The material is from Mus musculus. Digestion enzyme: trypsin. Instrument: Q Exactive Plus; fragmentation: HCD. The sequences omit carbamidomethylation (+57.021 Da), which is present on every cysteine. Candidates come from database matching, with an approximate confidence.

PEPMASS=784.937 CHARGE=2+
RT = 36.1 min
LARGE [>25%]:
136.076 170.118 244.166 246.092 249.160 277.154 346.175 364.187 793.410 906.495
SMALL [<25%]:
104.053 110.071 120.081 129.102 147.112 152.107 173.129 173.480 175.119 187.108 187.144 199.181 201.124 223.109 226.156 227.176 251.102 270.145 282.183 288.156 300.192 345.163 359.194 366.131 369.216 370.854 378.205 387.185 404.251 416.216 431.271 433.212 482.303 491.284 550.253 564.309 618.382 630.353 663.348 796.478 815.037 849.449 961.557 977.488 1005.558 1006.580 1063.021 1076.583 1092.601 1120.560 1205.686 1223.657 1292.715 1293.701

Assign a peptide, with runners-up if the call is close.
* LYSLSVLYK(hib)GDPK (90%)

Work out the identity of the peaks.
  147.112 y1
  244.166 y2
  359.194 y3
  416.216 y4
  630.353 y5
  793.410 y6
  906.495 y7
  1005.558 y8
  1092.601 y9
  1205.686 y10
  1292.715 y11
  277.154 b2
  364.187 b3
  564.309 b5
  663.348 b11++
  129.102 y1-H2O
  226.156 y2-H2O
  346.175 b3-H2O
  249.160 a2
  173.129 int. SL-CO
  187.108 int. SV
  201.124 int. SL
  223.109 int. YS-CO
  251.102 int. YS
  270.145 int. SLS-H2O
  282.183 int. LSV-H2O
  288.156 int. SLS
  300.192 int. LSV
  378.205 int. YK(hib)
  491.284 int. LYK(hib)
  550.253 int. YK(hib)GD
  136.076 imm(Y)

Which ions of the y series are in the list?
y1, y2, y3, y4, y5, y6, y7, y8, y9, y10 and y11.

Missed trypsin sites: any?
None present.

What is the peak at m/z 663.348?
The ion at m/z 663.348 is b11++, corresponding to the first 11 residues (LYSLSVLYKGD), charge 2+.